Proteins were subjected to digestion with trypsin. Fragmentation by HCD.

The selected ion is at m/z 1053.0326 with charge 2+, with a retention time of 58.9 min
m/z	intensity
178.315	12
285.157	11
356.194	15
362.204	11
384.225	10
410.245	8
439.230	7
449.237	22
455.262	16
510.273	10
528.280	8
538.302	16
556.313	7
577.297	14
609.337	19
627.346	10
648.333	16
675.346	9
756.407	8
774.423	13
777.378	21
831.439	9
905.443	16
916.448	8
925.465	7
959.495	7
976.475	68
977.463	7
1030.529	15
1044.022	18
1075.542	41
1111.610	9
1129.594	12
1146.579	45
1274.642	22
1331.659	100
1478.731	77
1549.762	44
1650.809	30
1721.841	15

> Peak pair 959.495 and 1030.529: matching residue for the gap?
The gap equals 71.034 and corresponds to alanine (A), which has a residue mass of 71.037.

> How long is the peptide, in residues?
22 amino acid residues.

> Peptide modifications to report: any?
No, there is none to report.

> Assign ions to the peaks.
362.204	y4
449.237	y5
577.297	y6
648.333	y7
777.378	y8
905.443	y9
976.475	y10
1075.542	y11
1146.579	y12
1274.642	y13
1331.659	y14
1478.731	y15
1549.762	y16
1650.809	y17
1721.841	y18
925.465	y19^2+
384.225	b4
455.262	b5
556.313	b6
627.346	b7
774.423	b8
831.439	b9
959.495	b10
1030.529	b11
1129.594	b12
916.448	y19-H2O^2+
538.302	b6-H2O
609.337	b7-H2O
756.407	b8-H2O
1044.022	p-H2O^2+
285.157	int(GVQ)
356.194	int(GVQA)

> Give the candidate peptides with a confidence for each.
VGVQATAFGQAVAQEAQSGSAK (0.99)

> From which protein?
Actin cortical patch component Lsb4 (Rt10032_c06g2599, A0A511KE42, Rhodotorula toruloides), residues 14 to 35 (not unique: other genes encoding it, 2).

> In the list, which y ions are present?
y4, y5, y6, y7, y8, y9, y10, y11, y12, y13, y14, y15, y16, y17, y18 and y19.

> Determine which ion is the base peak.
That peak, m/z 1331.659, is y14: the last 14 residues (GQAVAQEAQSGSAK), charge 1+.